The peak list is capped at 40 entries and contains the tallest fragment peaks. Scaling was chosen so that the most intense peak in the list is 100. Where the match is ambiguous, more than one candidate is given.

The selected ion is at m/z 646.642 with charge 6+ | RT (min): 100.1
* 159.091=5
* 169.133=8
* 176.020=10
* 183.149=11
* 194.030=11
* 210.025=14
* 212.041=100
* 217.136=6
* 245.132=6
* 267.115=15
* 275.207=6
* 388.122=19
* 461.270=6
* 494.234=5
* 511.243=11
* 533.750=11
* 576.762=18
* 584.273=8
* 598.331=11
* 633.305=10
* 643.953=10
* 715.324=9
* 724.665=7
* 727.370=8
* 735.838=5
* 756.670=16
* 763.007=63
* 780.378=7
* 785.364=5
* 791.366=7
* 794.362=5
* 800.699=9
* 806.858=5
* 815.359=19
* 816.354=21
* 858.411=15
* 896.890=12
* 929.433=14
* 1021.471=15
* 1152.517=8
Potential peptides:
- C(+57.02)LRPC(+57.02)EIHTFDAEYHLQDLPLIMYMEHGEKK selected as M+1 (highly likely)
- C(+57.02)LRPC(+57.02)EIHTFDAEYHLQ(+0.98)DLPLIMYMEHGEKK (less likely)
The extra dalton could be deamidation or an isotope peak.
Mods: carbamidomethylation on C1 and carbamidomethylation on C5 | Calculated monoisotopic mass: 3872.8147 Da | Share of listed intensity explained: 40% | Backbone bonds with an ion: 16 of 30 | Protein: Coagulation factor XIII B chain isoform X1 (LOC106560552, A0ABM3CBD8) | Organism: Salmo salar | Measured neutral mass: 3873.808 Da (M+1 peak)
Fragment matches under the best match:
m/z 275.207: y2
m/z 461.270: y4
m/z 494.234: internal-HLQD
m/z 511.243: y8++
m/z 533.750: b8++
m/z 576.762: y9++
m/z 584.273: b9++
m/z 598.331: y5
m/z 633.305: y10++
m/z 643.953: b15+++
m/z 715.324: b11++
m/z 727.370: y6
m/z 806.858: b13-NH3++
m/z 815.359: b13++
m/z 816.354: b6
m/z 858.411: y7
m/z 896.890: b14++
m/z 929.433: b7
m/z 1021.471: y8
m/z 1152.517: y9

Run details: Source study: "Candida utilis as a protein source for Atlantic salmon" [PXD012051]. The sample was sourced from Salmo salar. Experimental condition: material: blood plasma. The peptides result from digestion with trypsin. MS instrument: Q Exactive.